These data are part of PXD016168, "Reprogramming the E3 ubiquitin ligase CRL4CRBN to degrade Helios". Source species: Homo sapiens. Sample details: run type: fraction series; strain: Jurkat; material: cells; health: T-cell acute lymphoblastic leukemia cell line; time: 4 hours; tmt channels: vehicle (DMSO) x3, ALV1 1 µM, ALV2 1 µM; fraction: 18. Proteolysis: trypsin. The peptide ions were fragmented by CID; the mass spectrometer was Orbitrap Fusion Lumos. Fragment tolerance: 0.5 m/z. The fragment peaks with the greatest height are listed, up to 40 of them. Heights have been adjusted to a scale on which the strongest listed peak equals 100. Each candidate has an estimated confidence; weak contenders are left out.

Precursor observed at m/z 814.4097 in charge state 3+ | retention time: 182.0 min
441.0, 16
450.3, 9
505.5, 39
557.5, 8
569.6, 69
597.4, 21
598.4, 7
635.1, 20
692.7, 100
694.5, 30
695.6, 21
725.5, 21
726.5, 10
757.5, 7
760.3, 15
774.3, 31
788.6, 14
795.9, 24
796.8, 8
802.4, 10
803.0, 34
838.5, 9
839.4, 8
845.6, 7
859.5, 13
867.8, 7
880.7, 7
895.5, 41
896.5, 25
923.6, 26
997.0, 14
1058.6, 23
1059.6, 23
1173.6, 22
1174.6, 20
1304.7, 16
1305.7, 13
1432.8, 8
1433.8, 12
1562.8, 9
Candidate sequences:
* (tmt)-LLTHWEQMDYGLQFTSSR, probability 99%
Mods: a TMT 6/10/11-plex tag on the N-terminus
Calculated monoisotopic mass: 2440.2048 Da
Precursor mass error: +1.0 ppm
Matched intensity: 72%
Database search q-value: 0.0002
Source protein: ORM1-like protein 2 (ORMDL2, Q53FV1)
Species: Homo sapiens
Precursor neutral mass: 2440.207 Da
Peak identities: 450.3 = y4; 597.4 = y5; 725.5 = y6; 838.5 = y7; 895.5 = y8; 1058.6 = y9; 1173.6 = y10; 1304.7 = y11; 1432.8 = y12; 557.5 = b3; 694.5 = b4; 880.7 = b5; 441.0 = b5²⁺; 505.5 = b6²⁺; 569.6 = b7²⁺; 635.1 = b8²⁺; 692.7 = b9²⁺; 774.3 = b10²⁺; 802.4 = b11²⁺; 997.0 = b14²⁺; 598.4 = y5 iso1; 726.5 = y6 iso1; 896.5 = y8 iso1; 1174.6 = y10 iso1; 1305.7 = y11 iso1